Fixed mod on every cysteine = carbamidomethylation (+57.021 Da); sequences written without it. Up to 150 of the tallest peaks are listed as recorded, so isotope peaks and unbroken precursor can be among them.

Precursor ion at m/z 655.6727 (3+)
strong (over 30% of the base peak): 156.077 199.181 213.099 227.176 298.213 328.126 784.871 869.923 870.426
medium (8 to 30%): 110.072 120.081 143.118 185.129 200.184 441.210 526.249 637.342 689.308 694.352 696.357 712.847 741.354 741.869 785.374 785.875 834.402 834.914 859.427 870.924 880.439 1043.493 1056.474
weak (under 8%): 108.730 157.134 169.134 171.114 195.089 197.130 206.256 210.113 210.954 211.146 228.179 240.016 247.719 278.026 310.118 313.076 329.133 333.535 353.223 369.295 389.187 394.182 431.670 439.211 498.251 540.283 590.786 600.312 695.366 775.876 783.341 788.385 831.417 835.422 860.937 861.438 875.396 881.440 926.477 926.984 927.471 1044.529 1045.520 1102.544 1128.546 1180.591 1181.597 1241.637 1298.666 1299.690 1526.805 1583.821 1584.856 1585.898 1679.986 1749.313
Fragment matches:
156.077 → y1
213.099 → y2
328.126 → y3
441.210 → y4
540.283 → y5
637.342 → y6
694.352 → y7
880.439 → y8
1043.493 → y9
590.786 → y10++
712.847 → y12++
741.354 → y13++
784.871 → y14++
834.402 → y15++
869.923 → y16++
926.477 → y17++
227.176 → b2
298.213 → b3
195.089 → y2-H2O
310.118 → y3-H2O
775.876 → y14-H2O++
199.181 → a2
143.118 → internal AV-CO
157.134 → internal LA-CO
169.134 → internal PV-CO
171.114 → internal AV
185.129 → internal LA
197.130 → internal PV
439.211 → internal GPFH
110.072 → imm(H)
120.081 → imm(F)
200.184 → a2 iso1
228.179 → b2 iso1
785.374 → y14++ iso1
785.875 → y14++ iso2
870.426 → y16++ iso1
870.924 → y16++ iso2
881.440 → y8 iso1
926.984 → y17++ iso1
Proposed sequence: LLAVSGPFHYWGPVIDGH
Assignment confidence: 0.99
Molecular formula: C95H133N23O23; Calculated mass: 1963.9945 Da; Matched intensity: 75%; Bond coverage: 16 of 17; From protein: Thyroglobulin (TG, P01266); Taxon: Homo sapiens; Measured neutral mass: 1963.996 Da

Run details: The sample originates from Homo sapiens. Fragmentation type: HCD.